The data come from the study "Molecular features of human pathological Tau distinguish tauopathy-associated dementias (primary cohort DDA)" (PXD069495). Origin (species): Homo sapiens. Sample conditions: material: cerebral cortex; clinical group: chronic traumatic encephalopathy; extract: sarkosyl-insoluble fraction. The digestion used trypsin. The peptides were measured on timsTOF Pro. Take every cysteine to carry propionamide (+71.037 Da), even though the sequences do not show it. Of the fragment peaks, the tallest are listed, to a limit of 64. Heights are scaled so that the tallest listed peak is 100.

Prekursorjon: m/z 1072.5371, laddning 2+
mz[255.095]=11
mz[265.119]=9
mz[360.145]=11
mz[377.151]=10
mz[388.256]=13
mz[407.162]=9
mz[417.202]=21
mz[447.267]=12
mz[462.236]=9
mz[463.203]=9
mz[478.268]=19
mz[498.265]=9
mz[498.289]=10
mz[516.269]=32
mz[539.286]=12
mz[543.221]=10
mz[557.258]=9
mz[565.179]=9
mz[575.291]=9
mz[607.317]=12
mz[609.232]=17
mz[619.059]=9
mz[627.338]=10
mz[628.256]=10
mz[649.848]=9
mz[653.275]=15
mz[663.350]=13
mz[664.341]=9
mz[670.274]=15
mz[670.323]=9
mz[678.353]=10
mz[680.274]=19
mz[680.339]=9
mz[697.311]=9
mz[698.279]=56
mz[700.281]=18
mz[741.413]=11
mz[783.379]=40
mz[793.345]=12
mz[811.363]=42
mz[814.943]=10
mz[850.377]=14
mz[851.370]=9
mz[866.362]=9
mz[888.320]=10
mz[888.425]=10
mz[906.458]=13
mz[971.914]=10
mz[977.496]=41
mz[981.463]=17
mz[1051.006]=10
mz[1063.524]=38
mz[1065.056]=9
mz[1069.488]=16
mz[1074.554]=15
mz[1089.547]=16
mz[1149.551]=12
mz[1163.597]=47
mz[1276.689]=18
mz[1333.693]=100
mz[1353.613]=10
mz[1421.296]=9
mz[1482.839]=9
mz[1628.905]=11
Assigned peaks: 478.268 is y4+ | 607.317 is y5+ +E | 678.353 is y6+ +A | 906.458 is y8+ +DL | 977.496 is y9+ +A | 1163.597 is y11+ +SV | 1276.689 is y12+ +L | 1333.693 is y13+ +G | 698.279 is b6+ | 811.363 is b7+ +I | 981.463 is b9+ +GL | 1353.613 is b13+ | 609.232 is b5-H2O+ | 680.274 is b6-H2O+ | 793.345 is b7-H2O+ | 850.377 is b8-H2O+ | 1149.551 is b11-H2O+ | 1063.524 is precursor-H2O++ | 265.119 is internal-YT
Assignment: GYTSW[+31.9898]AIGLSVADLAESIMK
Estimated confidence: good
Mods: dioxidation on W5 | Chemical formula: C95H150N22O32S | Theoretical neutral mass: 2143.0507 Da | Mass error: +4.2 ppm | Matched intensity: 48% | Backbone bonds with an ion: 10 of 19 | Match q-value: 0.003 | Protein match: L-lactate dehydrogenase A chain (LDHA, P00338) | Location: 246-265 | Organism: Homo sapiens | Precursor neutral mass: 2143.060 Da | Order not shown by the fragments: G1-A6, S10-V11, S17-K20